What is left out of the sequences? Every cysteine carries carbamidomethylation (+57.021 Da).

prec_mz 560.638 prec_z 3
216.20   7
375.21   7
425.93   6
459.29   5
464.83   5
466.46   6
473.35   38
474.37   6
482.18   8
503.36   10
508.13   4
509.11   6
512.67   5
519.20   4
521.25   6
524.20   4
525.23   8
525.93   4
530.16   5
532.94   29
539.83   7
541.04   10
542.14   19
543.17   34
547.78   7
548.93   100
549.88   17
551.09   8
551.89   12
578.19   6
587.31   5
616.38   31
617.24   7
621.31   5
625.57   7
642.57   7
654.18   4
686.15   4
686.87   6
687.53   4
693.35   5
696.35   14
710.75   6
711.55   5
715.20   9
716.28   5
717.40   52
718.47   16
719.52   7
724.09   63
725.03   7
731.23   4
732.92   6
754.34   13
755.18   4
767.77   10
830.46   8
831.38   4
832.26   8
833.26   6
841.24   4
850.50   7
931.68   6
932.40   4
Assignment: SQYEIQTLTGWLLK
ID confidence: 0.50
Competing matches: SQYELQTLTGWLLK (prob. 0.50)
The I/L forms fit the peaks equally well.
Ions assigned for the first candidate:
616.38 y_5+
717.40 y_6+
830.46 y_7+
931.68 y_8+
466.46 y_8++
732.92 y_12++
216.20 b_2+
508.13 b_4+
621.31 b_5+
850.50 b_7+
532.94 b_9++
767.77 b_13++
724.09 y_12-H2O++
832.26 b_7-H2O+
473.35 b_8-H2O++
617.24 y_5+ isotope
718.47 y_6+ isotope
831.38 y_7+ isotope

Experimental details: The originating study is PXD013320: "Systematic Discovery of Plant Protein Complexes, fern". Source organism: Ceratopteris richardii. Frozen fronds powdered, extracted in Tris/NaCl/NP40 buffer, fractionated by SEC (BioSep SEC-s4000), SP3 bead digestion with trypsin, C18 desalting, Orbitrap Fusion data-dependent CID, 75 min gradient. Protease: trypsin. The instrument was Orbitrap Fusion. Fragments were measured at unit resolution, so match them within 0.5 m/z.